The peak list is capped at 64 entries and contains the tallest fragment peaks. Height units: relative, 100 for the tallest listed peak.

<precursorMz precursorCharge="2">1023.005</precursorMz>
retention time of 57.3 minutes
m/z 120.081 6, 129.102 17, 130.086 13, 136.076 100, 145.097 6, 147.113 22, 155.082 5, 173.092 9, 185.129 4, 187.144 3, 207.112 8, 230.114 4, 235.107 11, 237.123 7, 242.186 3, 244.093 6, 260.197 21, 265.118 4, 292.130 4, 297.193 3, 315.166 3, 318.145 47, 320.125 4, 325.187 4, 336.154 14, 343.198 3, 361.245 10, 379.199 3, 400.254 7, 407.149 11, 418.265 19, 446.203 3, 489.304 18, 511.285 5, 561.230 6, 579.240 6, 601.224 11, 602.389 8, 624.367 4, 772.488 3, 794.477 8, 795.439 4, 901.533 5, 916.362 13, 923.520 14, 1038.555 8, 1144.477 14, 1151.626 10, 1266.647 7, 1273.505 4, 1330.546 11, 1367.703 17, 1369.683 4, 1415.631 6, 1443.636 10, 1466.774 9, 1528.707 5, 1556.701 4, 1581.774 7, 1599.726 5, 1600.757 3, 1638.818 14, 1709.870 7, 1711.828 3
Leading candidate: ATYAGDVTDIDEGILAGTLK, carrying a sodium ion in place of a proton (+21.982 Da) at an undetermined site
How sure: probable, 90%
Fragment annotation: immonium Y (136.076); b3-H2O (318.145); y1 (147.113); y2 (260.197); y4 (418.265); y5 (489.304); y13 (1367.703); y1-H2O (129.102); b3 (336.154); b11 (1144.477); y16 (1638.818); b9 (916.362); y1-NH3 (130.086); b13 (1330.546); internal-YA (235.107); y3 (361.245); b14 (1443.636); y14 (1466.774); b2 (173.092); internal-YA-CO (207.112); y6 (602.389); y4-H2O (400.254); y17 (1709.870); y12 (1266.647); internal-TY-CO (237.123); y15 (1581.774); internal-AGD (244.093); a2 (145.097); a14 (1415.631); b6 (579.240); b6-H2O (561.230); y9 (901.533); b2-H2O (155.082); a15 (1528.707); internal-TY (265.118); internal-YAG (292.130); b12 (1273.505); internal-AGT (230.114); internal-LA (185.129); b15 (1556.701); y2-H2O (242.186); y8 (772.488); b5-H2O (446.203); internal-LAGT (343.198)

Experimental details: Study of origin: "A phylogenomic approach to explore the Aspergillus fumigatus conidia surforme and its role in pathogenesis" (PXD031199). Conditions of this sample: material: conidial surface peptides (trypsin shaving); medium: potato dextrose agar. Peptides were generated by digestion with trypsin. Measurements were performed with Q Exactive HF as the instrument.